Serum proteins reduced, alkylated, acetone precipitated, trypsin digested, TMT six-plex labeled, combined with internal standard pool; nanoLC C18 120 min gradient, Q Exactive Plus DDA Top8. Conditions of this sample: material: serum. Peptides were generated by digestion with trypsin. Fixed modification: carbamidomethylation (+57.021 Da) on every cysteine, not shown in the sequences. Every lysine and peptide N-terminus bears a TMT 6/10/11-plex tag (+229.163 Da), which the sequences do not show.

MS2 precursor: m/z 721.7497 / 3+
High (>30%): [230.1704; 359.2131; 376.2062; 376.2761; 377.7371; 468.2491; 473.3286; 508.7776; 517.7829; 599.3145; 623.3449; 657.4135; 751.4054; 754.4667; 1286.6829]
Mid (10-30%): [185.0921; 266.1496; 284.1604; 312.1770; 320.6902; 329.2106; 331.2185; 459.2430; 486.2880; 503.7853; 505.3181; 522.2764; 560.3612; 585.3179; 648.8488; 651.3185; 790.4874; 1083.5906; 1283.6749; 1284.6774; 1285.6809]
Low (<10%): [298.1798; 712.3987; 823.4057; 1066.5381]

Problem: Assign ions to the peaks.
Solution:
- y1, 376.2761
- y2, 473.3286
- y3, 560.3612
- y4, 657.4135
- y4^2, 329.2106
- y5, 754.4667
- y5^2, 377.7371
- b3, 486.2880
- b4, 623.3449
- b4^2, 312.1770
- b5, 751.4054
- b5^2, 376.2062
- b7^2, 468.2491
- b8^2, 517.7829
- b9^2, 599.3145
- b10^2, 648.8488
- b7-H2O^2, 459.2430
- b8-H2O^2, 508.7776
- internal PS, 185.0921
- internal PSV-H2O, 266.1496
- internal PSV, 284.1604
- tag ion, 230.1704

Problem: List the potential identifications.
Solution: GQAHQPSVYVLPPSPK
Confidence: 99%

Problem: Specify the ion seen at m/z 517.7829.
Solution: m/z 517.7829 = b8^2; the first 8 residues (GQAHQPSV), charge 2+.

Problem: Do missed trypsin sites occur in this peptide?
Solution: No missed cleavages.

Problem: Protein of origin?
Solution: Ig-like domain-containing protein (A0A8C0M3A1), residues 424 to 439; it is shared, with other genes numbering 3.

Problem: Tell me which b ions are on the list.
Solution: b3, b4, b5, b7, b8, b9 and b10.